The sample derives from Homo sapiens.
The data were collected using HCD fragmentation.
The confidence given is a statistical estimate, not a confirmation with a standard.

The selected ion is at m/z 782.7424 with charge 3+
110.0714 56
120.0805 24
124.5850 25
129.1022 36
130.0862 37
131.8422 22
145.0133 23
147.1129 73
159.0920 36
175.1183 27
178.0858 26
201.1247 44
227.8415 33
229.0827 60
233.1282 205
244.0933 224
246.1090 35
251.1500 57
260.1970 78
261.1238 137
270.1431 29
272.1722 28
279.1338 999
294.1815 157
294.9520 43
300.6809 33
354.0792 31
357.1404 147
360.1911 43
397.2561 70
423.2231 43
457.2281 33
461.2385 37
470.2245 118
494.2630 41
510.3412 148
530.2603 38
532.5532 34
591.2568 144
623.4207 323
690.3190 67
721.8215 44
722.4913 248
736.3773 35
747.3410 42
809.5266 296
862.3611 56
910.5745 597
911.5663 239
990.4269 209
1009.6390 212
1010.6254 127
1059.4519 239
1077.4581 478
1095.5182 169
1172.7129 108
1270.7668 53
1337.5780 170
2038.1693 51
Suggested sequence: (pyro)-QNVEHVGDQSPYVTSVILHIK
Confidence: 99%
Modified residues: cyclisation to pyroglutamate on the N-terminus; Precursor mass error: +1.6 ppm; Explained intensity: 61%; Cleavages seen: 16 of 20; Observed mass: 2345.205 Da; Residues the ladder does not order: Q1-H5
Matched peaks: 147.1129 is y1 | 260.1970 is y2 | 397.2561 is y3 | 510.3412 is y4 | 623.4207 is y5 | 722.4913 is y6 | 809.5266 is y7 | 910.5745 is y8 | 1009.6390 is y9 | 1172.7129 is y10 | 591.2568 is b5 | 690.3190 is b6 | 747.3410 is b7 | 862.3611 is b8 | 990.4269 is b9 | 1077.4581 is b10 | 1337.5780 is b12 | 129.1022 is y1-H2O | 130.0862 is y1-NH3 | 1059.4519 is b10-H2O | 201.1247 is int. VT | 233.1282 is int. PY-CO | 244.0933 is int. DQ | 251.1500 is int. LH | 261.1238 is int. PY | 360.1911 is int. PYV | 461.2385 is int. PYVT | 110.0714 is imm H